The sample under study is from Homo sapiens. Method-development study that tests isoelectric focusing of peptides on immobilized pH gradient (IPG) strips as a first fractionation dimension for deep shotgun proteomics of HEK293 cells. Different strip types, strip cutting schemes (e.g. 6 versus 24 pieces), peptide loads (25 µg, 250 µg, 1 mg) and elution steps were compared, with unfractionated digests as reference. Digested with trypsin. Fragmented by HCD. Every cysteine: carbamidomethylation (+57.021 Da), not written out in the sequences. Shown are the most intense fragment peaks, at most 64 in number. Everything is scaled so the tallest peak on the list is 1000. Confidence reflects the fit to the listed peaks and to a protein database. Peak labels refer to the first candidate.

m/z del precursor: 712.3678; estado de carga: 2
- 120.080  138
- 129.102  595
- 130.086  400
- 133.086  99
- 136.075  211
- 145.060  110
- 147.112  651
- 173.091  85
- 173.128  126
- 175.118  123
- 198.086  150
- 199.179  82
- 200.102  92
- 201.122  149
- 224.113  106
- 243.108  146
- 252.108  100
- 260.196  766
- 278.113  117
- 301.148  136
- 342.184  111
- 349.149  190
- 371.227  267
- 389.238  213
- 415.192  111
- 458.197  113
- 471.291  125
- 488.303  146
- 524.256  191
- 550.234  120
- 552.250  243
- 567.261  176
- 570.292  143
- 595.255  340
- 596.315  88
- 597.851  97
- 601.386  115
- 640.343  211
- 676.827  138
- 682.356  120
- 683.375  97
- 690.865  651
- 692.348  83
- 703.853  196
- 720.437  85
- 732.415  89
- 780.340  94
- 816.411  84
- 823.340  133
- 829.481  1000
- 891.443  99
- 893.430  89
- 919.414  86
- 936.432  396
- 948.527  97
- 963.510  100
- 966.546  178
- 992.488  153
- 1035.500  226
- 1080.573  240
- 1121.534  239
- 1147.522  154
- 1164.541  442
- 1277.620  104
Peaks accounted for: 129.10 [y1-H2O+], 130.09 [y1-NH3+], 145.06 [b1+], 147.11 [y1+], 198.09 [b2-H2O+], 200.10 [internal AQ], 224.11 [internal NH-CO], 243.11 [internal QN], 252.11 [internal NH], 260.20 [y2+], 342.18 [internal PML], 371.23 [y3-H2O+], 389.24 [y3+], 458.20 [b4+], 488.30 [y4+], 567.26 [a5+], 570.29 [internal PMLVE], 595.26 [b5+], 596.32 [y10-NH3++], 601.39 [y5+], 640.34 [y11++], 683.38 [internal PMLVEL], 703.85 [p-NH3++], 823.34 [b7+], 829.48 [y7+], 936.43 [b8+], 948.53 [y8-H2O+], 966.55 [y8+], 1035.50 [b9+], 1080.57 [y9+], 1147.52 [b10-NH3+], 1164.54 [b10+], 1277.62 [b11+]
Sequence: [Carbamyl]-TAQNHPMLVELK (very strong, 99%)
Chemical formula: C61H102N18O19S
Error: -5.5 ppm
Matched intensity: 65%
Organism: Homo sapiens
Stretches of unproven order: A2-Q3, P6-M7